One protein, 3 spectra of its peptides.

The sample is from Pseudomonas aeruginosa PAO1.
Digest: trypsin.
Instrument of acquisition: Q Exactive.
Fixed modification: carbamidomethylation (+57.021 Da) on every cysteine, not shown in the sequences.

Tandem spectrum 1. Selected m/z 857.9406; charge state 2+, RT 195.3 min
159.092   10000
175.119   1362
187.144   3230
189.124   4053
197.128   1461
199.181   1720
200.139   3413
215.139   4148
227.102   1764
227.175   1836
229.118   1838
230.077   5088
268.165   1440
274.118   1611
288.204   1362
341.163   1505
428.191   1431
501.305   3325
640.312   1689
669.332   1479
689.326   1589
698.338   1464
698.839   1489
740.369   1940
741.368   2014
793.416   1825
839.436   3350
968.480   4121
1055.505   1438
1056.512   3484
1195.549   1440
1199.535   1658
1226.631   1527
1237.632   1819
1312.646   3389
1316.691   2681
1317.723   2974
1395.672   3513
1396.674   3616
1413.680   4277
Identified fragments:
m/z 189.124: y2 +LG
m/z 200.139: b2 +AK
m/z 669.332: b6
m/z 740.369: b7 +A
m/z 839.436: b8 +V
m/z 968.480: b9 +E
m/z 1055.505: b10 +S
m/z 1312.646: b12 +WA
m/z 1413.680: b13 +T
m/z 1395.672: b13-H2O
m/z 1396.674: b13-NH3
m/z 698.338: b13-H2O²⁺
m/z 698.839: b13-NH3²⁺
m/z 187.144: internal TL-CO
m/z 197.128: internal TL-H2O
m/z 199.181: internal LL-CO
m/z 215.139: internal TL
m/z 227.102: internal PE
m/z 227.175: internal LL
m/z 229.118: internal VE
m/z 274.118: internal SW
m/z 341.163: internal WGP
m/z 159.092: imm. W
Top candidate: AKWGPEAVESWATLLG (near certain)

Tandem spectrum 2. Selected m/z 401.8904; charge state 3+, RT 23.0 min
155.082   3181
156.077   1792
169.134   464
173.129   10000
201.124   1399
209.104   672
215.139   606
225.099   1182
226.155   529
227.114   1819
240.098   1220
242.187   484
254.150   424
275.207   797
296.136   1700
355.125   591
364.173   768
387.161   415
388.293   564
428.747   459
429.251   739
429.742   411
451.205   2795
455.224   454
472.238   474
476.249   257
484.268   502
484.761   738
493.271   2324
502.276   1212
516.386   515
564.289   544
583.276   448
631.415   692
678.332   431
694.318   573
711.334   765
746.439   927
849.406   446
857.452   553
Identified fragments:
m/z 275.207: y2 +KK
m/z 388.293: y3 +L
m/z 516.386: y4 +K
m/z 631.415: y5 +D
m/z 746.439: y6 +D
m/z 502.276: y8²⁺ +EQ
m/z 201.124: b2 +SL
m/z 428.747: y7-H2O²⁺
m/z 493.271: y8-H2O²⁺
m/z 173.129: a2
m/z 242.187: internal KL
m/z 472.238: internal DDKL
Top candidate: SLEQDDKLKK (near certain)

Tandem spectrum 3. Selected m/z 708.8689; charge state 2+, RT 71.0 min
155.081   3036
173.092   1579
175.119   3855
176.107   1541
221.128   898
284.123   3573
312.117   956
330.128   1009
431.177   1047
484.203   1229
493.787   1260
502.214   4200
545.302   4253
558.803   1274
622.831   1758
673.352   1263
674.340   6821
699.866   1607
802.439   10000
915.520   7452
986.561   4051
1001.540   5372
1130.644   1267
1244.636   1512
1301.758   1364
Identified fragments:
m/z 175.119: y1 +R
m/z 545.302: y4 +LQE
m/z 674.340: y5 +E
m/z 802.439: y6 +K
m/z 915.520: y7 +I
m/z 986.561: y8 +A
m/z 493.787: y8²⁺
m/z 1244.636: y10 +EE
m/z 622.831: y10²⁺
m/z 673.352: y11²⁺ +T
m/z 173.092: b2 +AT
m/z 431.177: b4 +EE
m/z 502.214: b5 +A
m/z 155.081: b2-H2O
m/z 284.123: b3-H2O
m/z 484.203: b5-H2O
m/z 699.866: precursor-H2O²⁺
m/z 312.117: internal EEA-H2O
m/z 330.128: internal EEA
Top candidate: ATEEAIKELQER (near certain)

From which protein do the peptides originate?
MvaT (mvaT, Q9HW86).

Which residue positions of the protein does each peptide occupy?
ATEEAIKELQER (9-20), SLEQDDKLKK (23-32), AKWGPEAVESWATLLG (109-124).

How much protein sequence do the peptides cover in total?
Out of 124 residues, 38; that is 31%.